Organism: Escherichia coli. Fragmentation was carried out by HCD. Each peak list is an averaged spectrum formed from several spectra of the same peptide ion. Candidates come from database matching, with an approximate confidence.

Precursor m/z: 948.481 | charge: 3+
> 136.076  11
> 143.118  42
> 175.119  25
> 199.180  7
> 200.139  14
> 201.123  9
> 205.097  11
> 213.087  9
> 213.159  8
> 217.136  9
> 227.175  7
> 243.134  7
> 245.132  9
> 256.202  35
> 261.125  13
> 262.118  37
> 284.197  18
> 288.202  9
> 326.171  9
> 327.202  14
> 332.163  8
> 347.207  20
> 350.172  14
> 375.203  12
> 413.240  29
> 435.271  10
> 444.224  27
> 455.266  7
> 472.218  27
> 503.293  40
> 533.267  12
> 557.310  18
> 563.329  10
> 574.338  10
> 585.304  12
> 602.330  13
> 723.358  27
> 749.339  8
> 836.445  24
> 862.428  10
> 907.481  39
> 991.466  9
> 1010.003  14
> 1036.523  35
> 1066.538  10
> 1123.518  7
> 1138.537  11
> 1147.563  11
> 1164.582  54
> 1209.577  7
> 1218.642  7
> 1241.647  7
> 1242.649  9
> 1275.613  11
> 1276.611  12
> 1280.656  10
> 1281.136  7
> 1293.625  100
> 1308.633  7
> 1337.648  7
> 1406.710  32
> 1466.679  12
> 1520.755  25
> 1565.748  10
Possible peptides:
* PGSLYFQRFGGLNIEQEALC(cam)QFIR 99%
Modified residues: carbamidomethylation on C20
Molecular formula: C129H195N35O36S
Share of listed intensity explained: 44%
Bond coverage: 12 of 23
Protein: Transcriptional repressor PaaX (paaX, P76086)
Residues: 293-316
Organism: Escherichia coli
Annotation: 136.076 immonium Y, 175.119 y1+, 262.118 int FGG, 288.202 y2+, 375.203 int FGGL, 435.271 y3+, 563.329 y4+, 723.358 y5+, 836.445 y6+, 907.481 y7+, 1036.523 y8+, 1147.563 y9-NH3+, 1164.582 y9+, 1275.613 y10-H2O+, 1276.611 y10-H2O+ M+1, 1293.625 y10+, 1406.710 y11+, 1520.755 y12+